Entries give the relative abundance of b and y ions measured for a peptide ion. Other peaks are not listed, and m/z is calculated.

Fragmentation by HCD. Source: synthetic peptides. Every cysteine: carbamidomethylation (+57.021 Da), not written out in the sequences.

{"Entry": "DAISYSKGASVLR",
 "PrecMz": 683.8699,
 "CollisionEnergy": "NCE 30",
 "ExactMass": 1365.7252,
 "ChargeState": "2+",
 "x": [175.119, 187.071, 288.203, 300.155, 365.732, 387.187, 387.271, 409.248, 474.303, 490.780, 534.296, 545.341, 550.251, 590.838, 602.362, 626.356, 637.283, 730.457, 817.489, 822.399, 893.436, 980.552, 1067.584],
 "ab": [36, 53, 5, 35, 3, 24, 2, 14, 10, 20, 90, 8, 2, 48, 79, 28, 4, 41, 84, 2, 2, 45, 100],
 "label": ["y1", "b2", "y2", "b3", "y7++", "b4", "y3", "y8++", "y4", "y9++", "y10++", "y5", "b5", "y11++", "y6", "y12++", "b6", "y7", "y8", "b8", "b9", "y9", "y10"]}

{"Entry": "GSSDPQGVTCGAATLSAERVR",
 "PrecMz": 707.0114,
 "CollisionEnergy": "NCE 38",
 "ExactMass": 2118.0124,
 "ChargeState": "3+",
 "x": [145.061, 175.119, 215.648, 274.187, 347.120, 415.746, 430.288, 444.173, 501.788, 537.307, 565.817, 572.231, 630.368, 645.833, 696.357, 717.400, 745.891, 774.402, 838.431, 886.957, 931.532, 1002.569, 1073.606, 1130.628, 1290.658, 1391.706, 1547.796],
 "ab": [22, 35, 3, 6, 6, 4, 8, 3, 4, 3, 21, 4, 5, 26, 69, 9, 17, 100, 42, 62, 7, 8, 3, 6, 3, 5, 3],
 "label": ["b2", "y1", "y3++", "y2", "b4", "y7++", "y3", "b5", "y9++", "y10++", "y11++", "b6", "y5", "y12++", "y13++", "y6", "y14++", "y15++", "y16++", "y17++", "y8", "y9", "y10", "y11", "y12", "y13", "y15"]}

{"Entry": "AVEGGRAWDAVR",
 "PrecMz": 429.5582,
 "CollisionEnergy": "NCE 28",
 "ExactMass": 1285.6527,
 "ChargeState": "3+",
 "x": [171.113, 175.119, 345.224, 460.251, 465.749, 494.260, 558.781, 608.315, 717.368],
 "ab": [10, 4, 8, 2, 1, 27, 100, 4, 1],
 "label": ["b2", "y1", "y3", "y4", "y8++", "y9++", "y10++", "y11++", "y6"]}

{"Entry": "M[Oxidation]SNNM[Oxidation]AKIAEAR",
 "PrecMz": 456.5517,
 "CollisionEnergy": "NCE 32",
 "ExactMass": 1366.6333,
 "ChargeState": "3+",
 "x": [175.119, 223.622, 235.075, 246.156, 280.164, 344.211, 375.199, 379.730, 446.236, 453.247, 463.161, 510.269, 559.320, 567.290, 610.806, 687.415, 758.452, 905.487],
 "ab": [14, 4, 6, 78, 3, 10, 38, 9, 100, 17, 5, 23, 87, 22, 24, 19, 18, 3],
 "label": ["y1", "y4++", "b2", "y2", "y5++", "y6++", "y3", "y7++", "y4", "y8++", "b4", "y9++", "y5", "y10++", "y11++", "y6", "y7", "y8"]}

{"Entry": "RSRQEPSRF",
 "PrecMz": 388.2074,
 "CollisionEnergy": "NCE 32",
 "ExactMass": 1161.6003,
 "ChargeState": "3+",
 "x": [166.086, 200.624, 244.140, 253.640, 329.175, 400.242, 409.219, 421.217, 503.757, 506.272, 635.315, 763.373],
 "ab": [16, 25, 11, 10, 40, 20, 19, 20, 23, 100, 11, 11],
 "label": ["y1", "b3++", "b2", "y4++", "b5++", "b3", "y3", "b7++", "y8++", "y4", "y5", "y6"]}